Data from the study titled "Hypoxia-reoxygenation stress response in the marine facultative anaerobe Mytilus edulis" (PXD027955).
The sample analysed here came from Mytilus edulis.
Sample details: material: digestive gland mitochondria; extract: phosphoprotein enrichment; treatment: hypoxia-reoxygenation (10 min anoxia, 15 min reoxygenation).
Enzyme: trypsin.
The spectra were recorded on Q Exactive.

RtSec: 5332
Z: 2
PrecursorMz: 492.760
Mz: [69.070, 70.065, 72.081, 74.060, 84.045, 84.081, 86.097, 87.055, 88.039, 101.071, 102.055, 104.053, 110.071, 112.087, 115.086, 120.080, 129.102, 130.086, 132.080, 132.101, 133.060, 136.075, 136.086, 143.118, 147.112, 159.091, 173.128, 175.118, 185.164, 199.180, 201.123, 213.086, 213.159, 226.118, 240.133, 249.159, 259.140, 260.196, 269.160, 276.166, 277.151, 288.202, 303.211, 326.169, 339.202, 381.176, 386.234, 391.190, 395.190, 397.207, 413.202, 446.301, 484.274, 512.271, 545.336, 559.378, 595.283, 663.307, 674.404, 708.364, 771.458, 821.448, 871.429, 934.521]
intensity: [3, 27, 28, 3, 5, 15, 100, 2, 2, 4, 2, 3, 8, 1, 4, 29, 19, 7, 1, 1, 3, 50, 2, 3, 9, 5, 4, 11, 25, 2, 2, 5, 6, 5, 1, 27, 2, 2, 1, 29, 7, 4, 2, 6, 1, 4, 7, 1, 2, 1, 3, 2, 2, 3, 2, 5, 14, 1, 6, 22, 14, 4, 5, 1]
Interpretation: LYLGFDTR (0.99)
Modifications: none; Elemental formula: C46H69N11O13; Theoretical neutral mass: 983.5076 Da; Explained intensity: 53%; From protein: TGM1 (MEDL_25319, A0A8S3RWN7); Species: Mytilus edulis; Neutral mass: 983.505 Da
Fragment ions: 74.060: imm. T; 86.097: imm. L/I; 88.039: imm. D; 112.087: imm. R-NH3; 120.080: imm. F; 136.075: imm. Y; 175.118: y(1); 249.159: a(2); 259.140: b(2)-H2O; 276.166: y(2); 277.151: b(2); 391.190: y(3); 595.283: y(5); 708.364: y(6); 871.429: y(7)